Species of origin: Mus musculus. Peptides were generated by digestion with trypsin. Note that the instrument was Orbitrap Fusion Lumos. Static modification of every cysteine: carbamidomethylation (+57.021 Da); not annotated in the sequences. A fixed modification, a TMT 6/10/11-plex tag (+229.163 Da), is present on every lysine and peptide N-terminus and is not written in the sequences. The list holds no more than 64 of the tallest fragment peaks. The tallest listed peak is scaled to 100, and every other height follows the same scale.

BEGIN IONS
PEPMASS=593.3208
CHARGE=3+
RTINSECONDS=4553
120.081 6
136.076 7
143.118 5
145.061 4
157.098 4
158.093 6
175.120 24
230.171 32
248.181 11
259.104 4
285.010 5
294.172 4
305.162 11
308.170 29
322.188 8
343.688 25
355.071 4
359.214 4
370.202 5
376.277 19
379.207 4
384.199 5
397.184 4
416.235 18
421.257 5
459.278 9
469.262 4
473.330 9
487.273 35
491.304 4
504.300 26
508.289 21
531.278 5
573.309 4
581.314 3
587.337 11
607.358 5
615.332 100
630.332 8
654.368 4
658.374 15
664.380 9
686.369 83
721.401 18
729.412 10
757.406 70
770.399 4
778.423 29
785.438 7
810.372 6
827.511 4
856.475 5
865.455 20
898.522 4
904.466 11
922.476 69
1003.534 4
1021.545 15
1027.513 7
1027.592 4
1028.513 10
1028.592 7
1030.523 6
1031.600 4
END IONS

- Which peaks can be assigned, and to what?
  m/z 120.081: imm. F
m/z 145.061: GS internal
m/z 157.098: VG internal
m/z 158.093: y1-17
m/z 175.120: y1
m/z 230.171: cleaved tag
m/z 259.104: GSGG internal
m/z 305.162: y2-17
m/z 322.188: y2
m/z 416.235: b2
m/z 421.257: y3
m/z 459.278: a3
m/z 469.262: b3-18
m/z 487.273: b3
m/z 508.289: y4
m/z 573.309: y13-18^2
m/z 587.337: a4
m/z 607.358: y5
m/z 615.332: b4
m/z 658.374: a5
m/z 664.380: y6
m/z 686.369: b5
m/z 721.401: y7
m/z 729.412: a6
m/z 757.406: b6
m/z 778.423: y8
m/z 856.475: b7
m/z 865.455: y9
m/z 904.466: y10-18
m/z 922.476: y10
m/z 1003.534: y11-18
m/z 1021.545: y11

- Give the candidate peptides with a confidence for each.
  GEAQAAVGSGGGVSVFR, probability 99%

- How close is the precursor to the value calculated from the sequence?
  The calculated m/z comes out at 593.3180, for an error of +4.7 ppm.

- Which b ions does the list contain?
  b2, b3, b4, b5, b6 and b7.

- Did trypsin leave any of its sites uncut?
  No missed sites.